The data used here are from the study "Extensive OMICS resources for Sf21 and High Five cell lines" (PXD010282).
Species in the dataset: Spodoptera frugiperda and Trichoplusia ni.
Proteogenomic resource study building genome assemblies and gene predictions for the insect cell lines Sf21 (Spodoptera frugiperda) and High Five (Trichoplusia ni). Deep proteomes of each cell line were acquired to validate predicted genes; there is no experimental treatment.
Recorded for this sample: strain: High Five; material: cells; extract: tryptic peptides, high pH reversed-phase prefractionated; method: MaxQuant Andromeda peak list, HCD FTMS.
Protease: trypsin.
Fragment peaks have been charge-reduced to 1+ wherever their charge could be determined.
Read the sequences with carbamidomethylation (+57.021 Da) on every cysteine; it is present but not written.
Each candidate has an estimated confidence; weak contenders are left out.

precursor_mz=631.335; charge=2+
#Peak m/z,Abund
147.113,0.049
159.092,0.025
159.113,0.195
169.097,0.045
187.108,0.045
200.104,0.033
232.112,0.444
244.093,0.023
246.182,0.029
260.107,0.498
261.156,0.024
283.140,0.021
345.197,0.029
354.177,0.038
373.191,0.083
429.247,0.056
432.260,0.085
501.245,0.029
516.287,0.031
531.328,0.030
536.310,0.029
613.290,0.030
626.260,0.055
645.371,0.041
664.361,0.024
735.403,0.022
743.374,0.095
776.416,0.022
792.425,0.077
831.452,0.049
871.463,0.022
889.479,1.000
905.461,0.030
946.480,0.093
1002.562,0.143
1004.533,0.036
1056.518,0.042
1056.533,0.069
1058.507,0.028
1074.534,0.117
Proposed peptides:
1) CVIPGAGAFEIK (confidence 99%)
Mods: only the fixed ones
Chemical formula: C57H92N14O16S
Bonds covered: 7 of 11
Neutral mass: 1260.655 Da
Order not fixed by the main ion series: C1-V2, G7-A8, F9-I11
Fragment assignments:
y9 889.479
b2 260.107
a2 232.112
y10 1002.562
b3 373.191
y8 792.425
y1 147.113
internal PGAGA 354.177
internal AGA 200.104
y4 536.310
internal PGAGAF 501.245
a3 345.197
y6 664.361
y9-H2O 871.463
y7 735.403
internal PGAG 283.140